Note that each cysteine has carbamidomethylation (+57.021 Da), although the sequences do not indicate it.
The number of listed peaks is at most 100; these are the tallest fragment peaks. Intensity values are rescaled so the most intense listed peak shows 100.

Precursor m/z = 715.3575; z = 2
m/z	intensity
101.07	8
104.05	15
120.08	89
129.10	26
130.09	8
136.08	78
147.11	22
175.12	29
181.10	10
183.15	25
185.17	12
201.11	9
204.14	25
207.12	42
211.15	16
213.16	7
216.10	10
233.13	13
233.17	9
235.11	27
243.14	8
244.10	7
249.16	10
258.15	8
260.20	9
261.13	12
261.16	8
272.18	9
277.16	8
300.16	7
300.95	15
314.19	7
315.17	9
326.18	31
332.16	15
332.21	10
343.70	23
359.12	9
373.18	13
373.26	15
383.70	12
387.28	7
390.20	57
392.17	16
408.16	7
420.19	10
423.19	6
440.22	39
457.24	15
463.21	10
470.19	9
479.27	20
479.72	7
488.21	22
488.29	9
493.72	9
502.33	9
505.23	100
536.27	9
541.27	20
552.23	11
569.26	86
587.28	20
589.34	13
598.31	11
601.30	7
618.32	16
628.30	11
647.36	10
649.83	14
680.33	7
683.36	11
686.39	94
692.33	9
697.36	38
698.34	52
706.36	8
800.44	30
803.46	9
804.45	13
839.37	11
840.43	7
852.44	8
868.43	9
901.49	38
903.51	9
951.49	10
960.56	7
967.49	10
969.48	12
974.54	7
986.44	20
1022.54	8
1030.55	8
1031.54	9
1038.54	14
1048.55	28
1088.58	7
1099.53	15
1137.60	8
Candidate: MPYAVEM(ox)IFQGK (0.99)
Chemical formula: C65H100N14O18S2 | Monoisotopic mass: 1428.6781 Da | Mass error: +15.6 ppm | Intensity explained: 24% | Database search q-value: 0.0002 | Neutral mass: 1428.700 Da | Order not shown by the fragments: E6-I8, F9-Q10
Identified fragments:
| m/z | ion |
|---|---|
| 101.07 | immonium Q |
| 104.05 | immonium M |
| 120.08 | immonium F |
| 129.10 | y1-H2O |
| 130.09 | y1-NH3 |
| 136.08 | immonium Y |
| 147.11 | y1 |
| 201.11 | a2 |
| 204.14 | y2 |
| 314.19 | y3-H2O |
| 315.17 | y3-NH3 |
| 392.17 | b3 |
| 463.21 | b4 |
| 479.27 | y4 |
| 601.30 | y10^2 |
| 649.83 | y11^2 |
| 683.36 | parent-CH4SO^2 |
| 706.36 | parent-H2O^2 |
| 868.43 | y7 |
| 903.51 | y8-CH4SO |
| 967.49 | y8 |
| 974.54 | y9-CH4SO |
| 1038.54 | y9 |
| 1137.60 | y10-CH4SO |

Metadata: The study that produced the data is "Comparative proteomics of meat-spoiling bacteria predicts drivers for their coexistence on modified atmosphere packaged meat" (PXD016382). Recorded for this sample: material: bacterial cells; medium: meat simulation medium; time: exponential growth phase. For digestion, trypsin was used. MS/MS on Q Exactive HF-X, fragmentation by HCD.